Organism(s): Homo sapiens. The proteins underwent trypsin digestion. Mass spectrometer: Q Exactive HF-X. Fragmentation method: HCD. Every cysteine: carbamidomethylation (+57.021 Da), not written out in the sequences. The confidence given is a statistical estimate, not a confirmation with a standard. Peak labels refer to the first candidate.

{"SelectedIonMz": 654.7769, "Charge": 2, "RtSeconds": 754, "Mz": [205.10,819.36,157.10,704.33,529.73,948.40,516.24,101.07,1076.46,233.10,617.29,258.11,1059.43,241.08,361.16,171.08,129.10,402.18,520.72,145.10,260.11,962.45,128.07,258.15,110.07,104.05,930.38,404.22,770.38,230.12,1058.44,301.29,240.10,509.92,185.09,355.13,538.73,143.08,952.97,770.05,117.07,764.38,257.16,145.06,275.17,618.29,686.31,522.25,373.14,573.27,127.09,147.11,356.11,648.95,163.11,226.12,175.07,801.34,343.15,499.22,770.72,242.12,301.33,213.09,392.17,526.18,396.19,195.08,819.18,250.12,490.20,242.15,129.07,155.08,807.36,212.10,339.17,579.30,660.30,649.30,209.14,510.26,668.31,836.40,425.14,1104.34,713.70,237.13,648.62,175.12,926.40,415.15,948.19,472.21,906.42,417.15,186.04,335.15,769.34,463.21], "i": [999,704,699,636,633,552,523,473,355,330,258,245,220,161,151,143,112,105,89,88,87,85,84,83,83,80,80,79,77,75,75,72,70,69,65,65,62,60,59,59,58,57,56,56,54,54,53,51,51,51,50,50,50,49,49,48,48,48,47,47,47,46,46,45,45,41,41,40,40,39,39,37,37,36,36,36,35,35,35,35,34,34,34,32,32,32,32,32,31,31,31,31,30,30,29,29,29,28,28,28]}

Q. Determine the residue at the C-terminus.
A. Aspartate, written D.

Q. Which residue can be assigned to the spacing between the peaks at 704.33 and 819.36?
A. Peak-to-peak difference 115.03; matches asparagine (N) with deamidation, residue mass 115.03.

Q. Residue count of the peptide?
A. Its length is 11 residues.

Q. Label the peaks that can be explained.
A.
| m/z | ion |
|---|---|
| 516.24 | y4 |
| 617.29 | y5 +T |
| 704.33 | y6 +S |
| 819.36 | y7 +N(+0.98) |
| 948.40 | y8 +E |
| 1076.46 | y9 +Q |
| 538.73 | y9 2+ |
| 233.10 | b2 +TM |
| 361.16 | b3 +Q |
| 490.20 | b4 +E |
| 499.22 | y4-NH3 |
| 686.31 | y6-H2O |
| 801.34 | y7-H2O |
| 930.38 | y8-H2O |
| 1058.44 | y9-H2O |
| 1059.43 | y9-NH3 |
| 529.73 | y9-H2O 2+ |
| 343.15 | b3-H2O |
| 205.10 | a2 |
| 230.12 | internal-QE-CO |
| 240.10 | internal-QE-H2O |
| 258.11 | internal-QE |
| 260.11 | internal-MQ |
| 355.13 | internal-QEN(+0.98)-H2O |
| 373.14 | internal-QEN(+0.98) |
| 101.07 | Q immonium |
| 104.05 | M immonium |

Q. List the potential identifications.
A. TMQEN(+0.98)STPRED
Certainty: 99%

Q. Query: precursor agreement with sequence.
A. Since the calculated m/z is 654.7723, the error works out to +7.1 ppm.

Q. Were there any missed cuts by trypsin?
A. Total missed: 1 (after R9).

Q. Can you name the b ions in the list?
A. b2, b3 and b4.